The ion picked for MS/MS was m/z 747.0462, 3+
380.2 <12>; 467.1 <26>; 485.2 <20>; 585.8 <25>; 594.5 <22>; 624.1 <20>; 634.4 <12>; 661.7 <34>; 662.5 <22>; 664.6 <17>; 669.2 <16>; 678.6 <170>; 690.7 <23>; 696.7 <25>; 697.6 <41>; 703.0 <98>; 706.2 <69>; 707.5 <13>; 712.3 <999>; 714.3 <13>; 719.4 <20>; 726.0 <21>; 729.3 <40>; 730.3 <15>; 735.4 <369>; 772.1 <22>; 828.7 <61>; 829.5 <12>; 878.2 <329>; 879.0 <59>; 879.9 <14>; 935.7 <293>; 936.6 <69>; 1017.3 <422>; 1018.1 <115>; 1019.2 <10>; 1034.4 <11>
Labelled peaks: 485.2: y4, 594.5: b7++, 772.1: b10++ +PEE, 828.7: b11++ +L, 878.2: b12++ +V, 935.7: b13++ +D, 1017.3: b14++ +Y, 467.1: y4-H2O
Best hit: (tmtpro)-EIGLWFHPEELVDYTS
How sure: almost certain
Molecular formula: C99[13C]7H152N20[15N]2O31
Calculated mass: 2238.1169 Da
Error: -0.1 ppm
Explained intensity: 34%
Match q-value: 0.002
Organism: Homo sapiens
Neutral mass: 2238.117 Da
Order not fixed by the main ion series: E1-H7, P8-E10, T15-S16

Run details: The sample under study is from Homo sapiens. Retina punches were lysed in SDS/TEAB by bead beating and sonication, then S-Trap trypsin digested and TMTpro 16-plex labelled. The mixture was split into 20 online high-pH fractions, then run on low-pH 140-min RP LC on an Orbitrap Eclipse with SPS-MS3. Sample details: material: retina (macular punch inferior to fovea); mixed in multiplex: post-mortem interval 12 h and 18 h, 7 donors; fraction: high pH fraction 26% acetonitrile. Protease: trypsin. Acquisition: CID on Orbitrap Eclipse. Fragment tolerance: 0.5 m/z.